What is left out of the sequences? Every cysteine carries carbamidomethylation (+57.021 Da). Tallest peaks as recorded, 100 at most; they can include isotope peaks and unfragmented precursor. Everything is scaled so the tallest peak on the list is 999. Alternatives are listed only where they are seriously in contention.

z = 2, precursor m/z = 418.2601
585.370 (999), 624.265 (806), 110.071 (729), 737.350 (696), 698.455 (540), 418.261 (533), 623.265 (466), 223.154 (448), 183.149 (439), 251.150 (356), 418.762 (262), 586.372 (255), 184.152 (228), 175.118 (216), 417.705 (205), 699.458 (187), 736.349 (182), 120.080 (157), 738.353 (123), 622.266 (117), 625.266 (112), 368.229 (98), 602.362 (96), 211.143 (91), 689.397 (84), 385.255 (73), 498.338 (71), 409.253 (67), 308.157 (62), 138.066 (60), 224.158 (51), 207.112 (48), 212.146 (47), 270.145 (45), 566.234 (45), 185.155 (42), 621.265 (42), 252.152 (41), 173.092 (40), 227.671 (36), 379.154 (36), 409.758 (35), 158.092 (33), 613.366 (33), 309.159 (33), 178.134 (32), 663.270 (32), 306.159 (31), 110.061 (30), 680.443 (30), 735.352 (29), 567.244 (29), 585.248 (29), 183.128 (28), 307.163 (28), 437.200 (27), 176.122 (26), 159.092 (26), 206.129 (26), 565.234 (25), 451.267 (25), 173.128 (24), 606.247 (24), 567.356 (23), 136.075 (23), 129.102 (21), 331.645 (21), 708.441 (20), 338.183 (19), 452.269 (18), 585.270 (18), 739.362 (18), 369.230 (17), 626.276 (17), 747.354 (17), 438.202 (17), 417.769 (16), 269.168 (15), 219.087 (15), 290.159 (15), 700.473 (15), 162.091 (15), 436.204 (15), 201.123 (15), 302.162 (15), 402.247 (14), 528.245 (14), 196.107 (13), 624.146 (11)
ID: HLSLPLR (near certain)
PTMs: none; Bond coverage: 5 of 6; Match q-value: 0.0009; Protein: Peptidoglycan recognition protein 1 (PGLYRP1, O75594); Precursor neutral mass: 834.506 Da; Termini: one end was not made by the enzyme; Order not fixed by the main ion series: P5-L6
Peak assignments: 175.118 y1, 385.255 y3, 498.338 y4, 585.370 y5, 698.455 y6, 251.150 b2, 338.183 b3, 451.267 b4, 158.092 y1-NH3, 368.229 y3-NH3, 567.356 y5-H2O, 680.443 y6-H2O, 223.154 a2, 409.253 prec-H2O^2+, 418.261 prec^2+, 173.128 internal LS-CO, 183.149 internal LP-CO, 201.123 internal LS, 211.143 internal LP, 110.071 imm(H), 176.122 y1 13C, 224.158 a2 13C, 252.152 b2 13C, 369.230 y3-NH3 13C, 409.758 prec-H2O^2+ 13C, 418.762 prec^2+ 13C, 586.372 y5 13C, 699.458 y6 13C

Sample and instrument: organism=Homo sapiens. Sample conditions: material: colon biopsy tissue; clinical group: severe ulcerative colitis; treatment: none (no infliximab history). Protease used: trypsin. MS/MS on Orbitrap Exploris 480, fragmentation by HCD.